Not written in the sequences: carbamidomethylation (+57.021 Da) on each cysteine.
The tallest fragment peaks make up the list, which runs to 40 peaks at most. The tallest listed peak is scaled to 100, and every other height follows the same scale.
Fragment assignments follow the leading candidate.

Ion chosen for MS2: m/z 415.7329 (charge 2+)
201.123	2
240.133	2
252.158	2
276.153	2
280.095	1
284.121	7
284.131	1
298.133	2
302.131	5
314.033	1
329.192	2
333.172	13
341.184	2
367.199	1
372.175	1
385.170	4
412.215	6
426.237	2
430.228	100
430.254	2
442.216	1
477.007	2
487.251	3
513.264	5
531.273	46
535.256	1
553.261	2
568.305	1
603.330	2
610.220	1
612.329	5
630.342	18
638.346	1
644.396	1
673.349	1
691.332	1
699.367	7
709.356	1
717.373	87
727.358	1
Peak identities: y2 +EK (276.153), y3 +G (333.172), y4 +P (430.228), y5 +T (531.273), y6 +V (630.342), y7 +S (717.373), b2 +IS (201.123), y4-H2O (412.215), y5-H2O (513.264), y6-H2O (612.329), y7-H2O (699.367), PGE internal (284.121), TPGE internal (385.170)
Likeliest peptide: ISVTPGEK (0.99)
Mass error: -4.0 ppm; Share of listed intensity explained: 86%; Bonds covered: 6 of 7; Neutral mass: 829.451 Da; Order not fixed by the main ion series: E7-K8

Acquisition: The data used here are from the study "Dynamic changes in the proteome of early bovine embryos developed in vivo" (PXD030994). The biological material was derived from Bos taurus. The digestion used trypsin. The instrument in this experiment was timsTOF Pro.